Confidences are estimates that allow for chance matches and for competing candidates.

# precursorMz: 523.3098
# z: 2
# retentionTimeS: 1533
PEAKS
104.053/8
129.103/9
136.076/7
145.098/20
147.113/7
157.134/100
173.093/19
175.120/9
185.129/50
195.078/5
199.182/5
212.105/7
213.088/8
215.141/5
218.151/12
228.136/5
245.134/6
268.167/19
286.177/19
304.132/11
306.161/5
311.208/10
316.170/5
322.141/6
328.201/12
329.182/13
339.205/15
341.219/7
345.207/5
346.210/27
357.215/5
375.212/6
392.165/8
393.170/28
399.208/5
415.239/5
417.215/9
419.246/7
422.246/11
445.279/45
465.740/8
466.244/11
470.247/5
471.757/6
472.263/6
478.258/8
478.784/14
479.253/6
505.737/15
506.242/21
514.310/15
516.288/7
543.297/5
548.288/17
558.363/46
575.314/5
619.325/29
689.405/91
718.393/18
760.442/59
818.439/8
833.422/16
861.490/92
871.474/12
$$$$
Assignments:
m/z 104.05: Imm-M
m/z 129.10: y_1-H2O+
m/z 145.10: int. TA-CO
m/z 147.11: y_1+
m/z 157.13: a_2+
m/z 173.09: int. TA
m/z 185.13: b_2+
m/z 215.14: int. LT
m/z 218.15: y_2+
m/z 228.14: int. VQ
m/z 245.13: int. ML
m/z 268.17: b_3-H2O+
m/z 286.18: b_3+
m/z 304.13: int. TAM
m/z 316.17: int. AML
m/z 328.20: y_3-H2O+
m/z 329.18: y_3-NH3+
m/z 339.21: b_4-H2O+
m/z 341.22: int. LVQ
m/z 345.21: y_6++
m/z 346.21: y_3+
m/z 357.22: b_4+
m/z 415.24: int. AMLV
m/z 417.22: int. LTAM
m/z 422.25: y_8-H2O++
m/z 445.28: y_4+
m/z 470.25: b_5-H2O+
m/z 472.26: int. MLVQ
m/z 478.78: y_9-H2O++
m/z 514.31: precursor-H2O++
m/z 558.36: y_5+
m/z 689.41: y_6+
m/z 760.44: y_7+
m/z 861.49: y_8+
ID: ALTAMLVQAK (confidence 99%)
Modifications: none
Chemical formula: C46H84N12O13S
Matched intensity: 72%
Cleavages seen: 8 of 9
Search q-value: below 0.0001
Protein: Rubrerythrin diiron-binding domain-containing protein (DVU_2398, Q729F3)
Residues: 152-161
Species: Nitratidesulfovibrio vulgaris
Neutral mass: 1044.605 Da
Likely also present: NPDVAELMR (2+, m/z 522.76): y_1+ 175.12, b_2+ 212.11, y_2+ 306.16, y_3+ 419.25, y_4+ 548.29, y_5+ 619.33, y_6+ 718.39, y_7+ 833.42

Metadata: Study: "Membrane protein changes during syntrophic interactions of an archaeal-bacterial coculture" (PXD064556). The study covers Nitratidesulfovibrio vulgaris str. Hildenborough and Methanococcus maripaludis S2. Conditions of this sample: material: whole cells; medium: CCMA medium, anaerobic, 37 °C; time: stationary phase. Protease for the digest: trypsin. Instrument used: Orbitrap Exploris 480. Fragmentation used: HCD.